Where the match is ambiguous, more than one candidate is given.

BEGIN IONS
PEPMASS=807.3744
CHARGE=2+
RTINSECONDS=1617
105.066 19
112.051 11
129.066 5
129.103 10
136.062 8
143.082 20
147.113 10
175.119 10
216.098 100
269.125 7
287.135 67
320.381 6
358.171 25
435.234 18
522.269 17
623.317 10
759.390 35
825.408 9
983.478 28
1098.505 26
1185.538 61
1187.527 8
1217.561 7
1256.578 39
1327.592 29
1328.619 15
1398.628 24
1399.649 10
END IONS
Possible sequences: {"SQAAASN[+0.9840]GTTTTSPYR": "99%"}
Modifications: deamidation on N7
Calculated monoisotopic mass: 1612.7329 Da
Cleavages seen: 11 of 15
Fragment ions:
143.082  internal AA
175.119  y1
216.098  b2
269.125  b3-H2O
287.135  b3
358.171  b4
435.234  y3
522.269  y4
623.317  y5
825.408  y7
983.478  y9
1098.505  y10
1185.538  y11
1256.578  y12

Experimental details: The specimen is from Drosophila melanogaster. The digestion used trypsin. The fragmentation method was HCD, and the measurements were made on Q Exactive.